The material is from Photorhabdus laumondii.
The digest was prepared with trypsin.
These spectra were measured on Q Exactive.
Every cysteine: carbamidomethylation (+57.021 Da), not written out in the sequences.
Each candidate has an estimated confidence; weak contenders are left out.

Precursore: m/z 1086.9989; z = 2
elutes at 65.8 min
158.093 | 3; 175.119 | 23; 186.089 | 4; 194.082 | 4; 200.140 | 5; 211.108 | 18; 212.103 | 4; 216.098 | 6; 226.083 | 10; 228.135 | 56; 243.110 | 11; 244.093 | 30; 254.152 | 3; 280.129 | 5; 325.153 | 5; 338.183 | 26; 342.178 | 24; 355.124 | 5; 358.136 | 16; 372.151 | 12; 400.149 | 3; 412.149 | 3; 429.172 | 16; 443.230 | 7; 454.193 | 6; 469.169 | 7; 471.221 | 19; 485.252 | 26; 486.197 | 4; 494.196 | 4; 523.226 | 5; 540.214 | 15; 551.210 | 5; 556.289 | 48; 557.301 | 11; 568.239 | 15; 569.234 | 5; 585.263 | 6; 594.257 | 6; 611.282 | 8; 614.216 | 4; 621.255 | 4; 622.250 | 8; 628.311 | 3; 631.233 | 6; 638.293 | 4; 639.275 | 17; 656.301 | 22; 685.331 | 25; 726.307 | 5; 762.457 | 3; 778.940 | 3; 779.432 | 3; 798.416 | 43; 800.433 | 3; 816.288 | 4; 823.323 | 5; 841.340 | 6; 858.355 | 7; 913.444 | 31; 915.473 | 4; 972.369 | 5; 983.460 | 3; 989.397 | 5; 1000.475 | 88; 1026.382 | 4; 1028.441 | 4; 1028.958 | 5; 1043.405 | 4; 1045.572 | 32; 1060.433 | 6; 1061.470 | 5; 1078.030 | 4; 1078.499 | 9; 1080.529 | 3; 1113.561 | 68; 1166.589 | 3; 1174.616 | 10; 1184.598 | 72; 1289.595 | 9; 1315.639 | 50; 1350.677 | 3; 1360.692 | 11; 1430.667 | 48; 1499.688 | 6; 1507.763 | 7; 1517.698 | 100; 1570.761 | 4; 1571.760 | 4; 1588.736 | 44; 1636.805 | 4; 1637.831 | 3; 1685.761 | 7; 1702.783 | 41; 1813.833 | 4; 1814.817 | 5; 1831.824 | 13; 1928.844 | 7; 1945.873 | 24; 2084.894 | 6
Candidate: VQNENASDMALSDLEAFYR [99%]
Mods: none; Chemical formula: C92H141N25O34S; Precursor mass error: +1.8 ppm; Intensity explained: 82%; Bond coverage: 17 of 18; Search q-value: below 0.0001; Neutral mass: 2171.983 Da; Residues whose order the peaks leave open: V1-Q2
Peaks accounted for: {"y1-NH3+": 158.093, "y1+": 175.119, "internal NA": 186.089, "a2+": 200.140, "b2-NH3+": 211.108, "internal NE-CO": 216.098, "internal NE-H2O": 226.083, "b2+": 228.135, "internal QN": 243.110, "internal NE": 244.093, "b3-NH3+": 325.153, "y2+": 338.183, "b3+": 342.178, "internal NEN": 358.136, "internal QNE": 372.151, "internal NENA": 429.172, "a4+": 443.230, "b4-NH3+": 454.193, "b4+": 471.221, "y3+": 485.252, "internal QNEN": 486.197, "y4+": 556.289, "y4+ M+1": 557.301, "b5-NH3+": 568.239, "b5-NH3+ M+1": 569.234, "b5+": 585.263, "a6+": 628.311, "b6-H2O+": 638.293, "b6-NH3+": 639.275, "b6+": 656.301, "y5+": 685.331, "b7-NH3+": 726.307, "y6+": 798.416, "b8-NH3+": 841.340, "b8+": 858.355, "y7+": 913.444, "b9-NH3+": 972.369, "b9+": 989.397, "y8+": 1000.475, "y18-NH3++": 1028.958, "b10-NH3+": 1043.405, "b10+": 1060.433, "y9+": 1113.561, "y10-H2O+": 1166.589, "y10+": 1184.598, "y11+": 1315.639, "y12+": 1430.667, "y13-H2O+": 1499.688, "y13+": 1517.698, "y14+": 1588.736, "y15-NH3+": 1685.761, "y15+": 1702.783, "y16+": 1831.824, "y17-NH3+": 1928.844, "y17+": 1945.873}